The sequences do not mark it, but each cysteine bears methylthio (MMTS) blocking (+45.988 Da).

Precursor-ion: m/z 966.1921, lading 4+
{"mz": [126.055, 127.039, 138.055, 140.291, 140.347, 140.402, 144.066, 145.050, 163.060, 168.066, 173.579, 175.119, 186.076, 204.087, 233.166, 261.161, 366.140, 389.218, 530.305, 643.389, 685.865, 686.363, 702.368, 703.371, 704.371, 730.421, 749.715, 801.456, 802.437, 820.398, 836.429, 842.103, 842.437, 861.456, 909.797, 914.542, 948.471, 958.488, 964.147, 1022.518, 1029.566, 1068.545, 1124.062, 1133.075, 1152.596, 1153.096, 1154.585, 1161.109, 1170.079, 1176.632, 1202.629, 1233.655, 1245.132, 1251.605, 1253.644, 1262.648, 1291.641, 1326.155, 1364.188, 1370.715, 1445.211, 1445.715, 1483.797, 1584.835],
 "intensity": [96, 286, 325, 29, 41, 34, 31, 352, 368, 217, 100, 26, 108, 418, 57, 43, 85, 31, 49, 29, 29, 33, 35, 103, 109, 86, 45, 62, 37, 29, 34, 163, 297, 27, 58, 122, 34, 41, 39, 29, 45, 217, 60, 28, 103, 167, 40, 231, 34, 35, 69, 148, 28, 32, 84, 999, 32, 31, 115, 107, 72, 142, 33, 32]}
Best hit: LFQPN(+1540.53)HTIHGFDLASINIQR
Confidence: 90%
Not ruled out: none
PTMs: an N-glycan of composition HexNAc2Hex7 on N5
Molecular formula: C163H257N33O74
Theoretical neutral mass: 3860.7362 Da
Precursor error: +0.8 ppm
Share of listed intensity explained: 62%
Cleavages seen: 15 of 19
Source protein: Lactoperoxidase (Lpo, Q5SW46)
Location: 536-555
Protein's organism: Mus musculus
Order not shown by the fragments: L1-F2, P4-N5, N17-Q19
Peak assignments: HexNAc fragment at 138.055, HexNAc fragment at 144.066, HexNAc-2H2O at 168.066, y1 at 175.119, HexNAc-H2O at 186.076, HexNAc at 204.087, a2 at 233.166, b2 at 261.161, HexHexNAc at 366.140, b3 at 389.218, y4 at 530.305, y5 at 643.389, y12 2+ at 685.865, y12 2+ M+1 at 686.363, y6 at 730.421, y7 at 801.456, b7-H2O at 820.398, Y1 3+ at 842.103, Y1 3+ M+1 at 842.437, y15 2+ at 861.456, Y2 3+ at 909.797, y8 at 914.542, y17-NH3 2+ at 958.488, y18-NH3 2+ at 1022.518, y9 at 1029.566, Y0 2+ at 1161.109, y10 at 1176.632, y11 at 1233.655, Y1 2+ at 1262.648, Y2 2+ at 1364.188, y12 at 1370.715, Y3 2+ at 1445.211, Y3 2+ M+1 at 1445.715, y13 at 1483.797, y14 at 1584.835

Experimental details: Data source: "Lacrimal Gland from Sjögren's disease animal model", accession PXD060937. Species sampled: Mus musculus. The sample: material: lacrimal gland; strain: NOR/LtJ (NOD-derived); health: Sjögren's disease model (dry eye); time: 38 weeks of age; extract: urea lysate, S-Trap tryptic digest. Digestion was done with trypsin. MS instrument: Orbitrap Fusion ETD | fragmentation: HCD.